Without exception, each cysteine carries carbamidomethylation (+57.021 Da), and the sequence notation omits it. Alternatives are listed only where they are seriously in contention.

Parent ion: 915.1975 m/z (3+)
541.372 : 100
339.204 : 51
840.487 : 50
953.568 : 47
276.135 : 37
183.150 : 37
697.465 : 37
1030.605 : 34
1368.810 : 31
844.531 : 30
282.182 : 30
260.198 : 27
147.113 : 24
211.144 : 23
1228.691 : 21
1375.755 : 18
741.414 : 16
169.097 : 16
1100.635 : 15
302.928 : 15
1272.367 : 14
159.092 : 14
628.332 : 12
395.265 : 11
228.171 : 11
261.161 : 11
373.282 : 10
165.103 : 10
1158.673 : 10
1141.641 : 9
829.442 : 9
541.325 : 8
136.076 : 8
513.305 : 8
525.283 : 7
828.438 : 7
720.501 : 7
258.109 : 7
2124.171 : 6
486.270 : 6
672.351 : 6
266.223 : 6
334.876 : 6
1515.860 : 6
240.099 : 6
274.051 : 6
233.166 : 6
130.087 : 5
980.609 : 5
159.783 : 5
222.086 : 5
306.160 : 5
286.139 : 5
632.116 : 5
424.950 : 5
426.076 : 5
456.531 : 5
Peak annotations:
130.087	y1-17
147.113	y1
159.092	immonium W
169.097	PA internal
183.150	PL-28 internal
211.144	PL internal
233.166	IF-28 internal
258.109	AAD internal
260.198	y2
261.161	IF internal
276.135	FQ internal
282.182	PAI internal
306.160	b6-17(2+)
339.204	PLQ internal
373.282	y3
395.265	PAIL internal
486.270	QFPL internal
513.305	b5
525.283	PLQW internal
541.372	y5
628.332	b6
672.351	PLQWF internal
697.465	y7
741.414	b7
840.487	b8
844.531	y8
953.568	b9
1030.605	y9
1100.635	b10
1141.641	y10-17
1158.673	y10
1228.691	b11
1368.810	y12
1375.755	b12
1515.860	y13
Top candidate: KLEAADLVIFQFPLQWFGVPAILK
P(correct): 99%
Other possibilities: none found
Chemical formula: C136H207N29O31; Mass error: +7.1 ppm; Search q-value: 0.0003; From protein: NAD(P)H dehydrogenase [quinone] 1 (NQO1, P15559); Organism: Homo sapiens; Measured neutral mass: 2742.571 Da; Order not shown by the fragments: K1-A5, P13-L14, G18-V19, P20-A21

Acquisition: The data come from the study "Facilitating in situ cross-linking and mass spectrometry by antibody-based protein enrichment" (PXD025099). In terms of species, the sample is from Homo sapiens. Sample conditions: material: cells; treatment: in situ cross-linking with DSS; extract: anti-CCT antibody immunoprecipitation. Proteolytic enzyme: trypsin. Instrument: Q Exactive HF; fragmentation: HCD.